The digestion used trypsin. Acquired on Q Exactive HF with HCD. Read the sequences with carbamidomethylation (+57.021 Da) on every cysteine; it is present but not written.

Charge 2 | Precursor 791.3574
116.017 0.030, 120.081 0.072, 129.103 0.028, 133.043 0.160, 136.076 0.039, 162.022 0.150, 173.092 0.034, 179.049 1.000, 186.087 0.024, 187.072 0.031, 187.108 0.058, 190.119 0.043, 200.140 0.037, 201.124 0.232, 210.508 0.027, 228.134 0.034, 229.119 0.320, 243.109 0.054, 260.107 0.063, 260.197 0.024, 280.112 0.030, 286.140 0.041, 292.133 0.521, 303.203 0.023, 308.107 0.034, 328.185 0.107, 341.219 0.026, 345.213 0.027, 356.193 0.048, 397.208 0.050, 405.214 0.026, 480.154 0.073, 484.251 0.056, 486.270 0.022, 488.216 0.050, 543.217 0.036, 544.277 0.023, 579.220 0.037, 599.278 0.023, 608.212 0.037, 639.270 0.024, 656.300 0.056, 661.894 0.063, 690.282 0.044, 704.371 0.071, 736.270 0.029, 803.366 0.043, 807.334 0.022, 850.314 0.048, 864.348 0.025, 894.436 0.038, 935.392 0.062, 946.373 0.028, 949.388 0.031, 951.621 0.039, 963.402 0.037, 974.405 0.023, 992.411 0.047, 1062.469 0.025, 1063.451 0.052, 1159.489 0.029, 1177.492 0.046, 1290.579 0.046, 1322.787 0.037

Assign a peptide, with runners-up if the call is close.
- DIVCFGDGAGANILC (near certain)

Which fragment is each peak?
imm(F) (120.08); imm(C(cam)) (133.04); y(1) (179.05); internal AN (186.09); internal NI-CO (200.14); a(2) (201.12); internal NI (228.13); b(2) (229.12); internal GAN (243.11); internal VC (260.11); internal CF-CO (280.11); y(2) (292.13); internal CF (308.11); b(3) (328.19); internal NIL (341.22); internal GANI (356.19); y(3) (405.21); internal CFGD (480.15); b(4) (488.22); b(7) (807.33); b(8) (864.35); b(9) (935.39); b(10)-H2O (974.41); b(10) (992.41); b(11) (1063.45); b(12)-H2O (1159.49); b(12) (1177.49); b(13) (1290.58)

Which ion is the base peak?
m/z: 179.049 | Ion: y(1) | Description: the last residue (C), charge 1+

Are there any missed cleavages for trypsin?
Count: 0.